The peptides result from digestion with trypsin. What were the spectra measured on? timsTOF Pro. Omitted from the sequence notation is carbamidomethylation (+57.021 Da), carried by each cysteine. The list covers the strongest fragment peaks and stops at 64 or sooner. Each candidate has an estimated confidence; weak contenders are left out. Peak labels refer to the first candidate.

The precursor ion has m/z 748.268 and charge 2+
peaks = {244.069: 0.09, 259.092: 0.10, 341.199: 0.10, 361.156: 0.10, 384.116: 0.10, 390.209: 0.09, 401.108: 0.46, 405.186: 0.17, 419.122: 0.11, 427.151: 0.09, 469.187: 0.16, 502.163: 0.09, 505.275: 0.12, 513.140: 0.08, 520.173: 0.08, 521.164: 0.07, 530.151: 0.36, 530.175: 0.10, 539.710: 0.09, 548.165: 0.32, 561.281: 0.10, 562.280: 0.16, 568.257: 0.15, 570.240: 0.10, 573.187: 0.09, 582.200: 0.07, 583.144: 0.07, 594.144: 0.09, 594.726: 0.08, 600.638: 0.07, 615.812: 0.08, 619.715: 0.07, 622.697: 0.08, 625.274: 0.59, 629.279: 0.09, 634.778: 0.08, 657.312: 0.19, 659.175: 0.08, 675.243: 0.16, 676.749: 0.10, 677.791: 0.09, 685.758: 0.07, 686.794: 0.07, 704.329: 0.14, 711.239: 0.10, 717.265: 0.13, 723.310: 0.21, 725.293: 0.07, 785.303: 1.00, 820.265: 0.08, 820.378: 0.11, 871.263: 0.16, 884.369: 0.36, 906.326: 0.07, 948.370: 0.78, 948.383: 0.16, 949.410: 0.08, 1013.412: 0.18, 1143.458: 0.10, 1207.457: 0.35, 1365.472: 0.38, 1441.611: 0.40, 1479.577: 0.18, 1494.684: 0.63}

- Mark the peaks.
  [(401.108, "b3-H2O"), (419.122, "b3"), (469.187, "y3"), (520.173, "a4"), (530.151, "b4-H2O"), (548.165, "b4"), (561.281, "y5-CH4SO"), (568.257, "y4"), (594.726, "y9-H2O++"), (625.274, "y5"), (675.243, "y10-NH3++"), (711.239, "b5"), (785.303, "y6"), (871.263, "b6"), (884.369, "y7-CH4SO"), (948.370, "y7"), (1013.412, "y8-CH4SO")]

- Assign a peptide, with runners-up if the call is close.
  ECEEYCGVM[+15.9949]M[+15.9949]R - confident